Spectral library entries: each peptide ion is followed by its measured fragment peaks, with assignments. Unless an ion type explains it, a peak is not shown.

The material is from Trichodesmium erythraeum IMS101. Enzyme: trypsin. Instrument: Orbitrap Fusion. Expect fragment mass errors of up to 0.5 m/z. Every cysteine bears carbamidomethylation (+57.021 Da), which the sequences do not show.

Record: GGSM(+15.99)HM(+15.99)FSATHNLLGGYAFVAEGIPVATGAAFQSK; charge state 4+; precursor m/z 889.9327
```
509.17  13 y4
580.24  11 y5
702.19  11 b13^2
708.23  24 y7
709.28  12 y7 13C
758.71  11 b14^2
809.33  25 y8
815.79  21 b16^2
880.40  32 y9
881.37  20 y9 13C
897.27  16 b17^2
933.27  60 b18^2
979.41  13 y10
992.39  13 y20^2
1006.83  44 b19^2
1058.44  12 y11-H2O
1059.44  10 y11-H2O 13C
1076.46  100 y11
```
Posterior probability: 99%

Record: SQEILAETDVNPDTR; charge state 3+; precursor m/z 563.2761
```
175.11  31 y1
215.99  26 b2
276.12  100 y2
344.97  27 b3
440.16  26 b4-H2O
459.08  21 y8^2
488.15  49 y4
571.15  21 b5
585.18  47 y5-NH3
602.13  45 y5
603.24  18 y5 13C
701.34  15 y6
917.36  18 y8
```
Posterior probability: 99%

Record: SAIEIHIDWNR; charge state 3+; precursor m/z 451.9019
```
131.06  72 a2
175.03  40 y1
272.07  13 b3
420.63  71 y6^2
458.19  10 y3-NH3
475.20  80 y3
476.14  25 y3 13C
590.14  84 y4
591.18  36 y4 13C
703.26  100 y5
704.26  47 y5 13C
840.32  51 y6
841.28  34 y6 13C
953.39  15 y7
```
Posterior probability: 99%

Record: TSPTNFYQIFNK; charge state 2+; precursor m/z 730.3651
```
129.08  46 y1-H2O
136.05  24 imm Y
147.06  28 y1
161.04  54 a2
189.04  20 b2
261.08  52 y2
391.15  19 y3-NH3
408.13  100 y3
521.23  85 y4
632.26  43 y5-NH3
633.09  20 y5-NH3 13C
636.27  31 y10^2
649.29  63 y5
650.31  20 y5 13C
812.29  89 y6
813.33  43 y6 13C
959.39  50 y7
960.42  34 y7 13C
1073.38  62 y8
1074.38  30 y8 13C
1174.41  58 y9
1175.48  25 y9 13C
1271.52  24 y10
```
Posterior probability: 99%

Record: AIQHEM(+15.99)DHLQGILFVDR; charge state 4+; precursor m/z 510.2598
```
157.03  21 a2 or y1-H2O
175.05  42 y1
185.11  9 b2
273.06  14 y2-NH3
290.09  22 y2
372.11  8 y3-NH3
389.13  53 y3
390.11  14 y3 13C
450.15  8 b4
489.60  25 b8^2
519.18  6 y4-NH3
536.17  100 y4
546.15  20 b9^2
579.11  10 b5
601.17  7 b10-H2O^2
610.17  38 b10^2
638.68  56 b11^2
649.28  37 y5
650.23  20 y5 13C
695.25  16 b12^2
726.29  7 b6
841.21  10 b7
842.27  6 b7 13C
978.32  16 b8
979.36  9 b8 13C
1091.36  8 b9
```
Posterior probability: 99%

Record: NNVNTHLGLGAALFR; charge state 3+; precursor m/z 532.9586
```
157.03  13 y1-H2O
175.08  36 y1
201.03  12 a2
212.01  16 b2-NH3
229.08  16 b2
322.17  12 y2
435.20  20 y3
488.24  23 y4-H2O
506.19  30 y4
527.73  21 y10^2
634.26  46 y6
747.37  16 y7
804.46  100 y8
805.40  40 y8 13C
917.42  54 y9
918.39  33 y9 13C
```
Posterior probability: 99%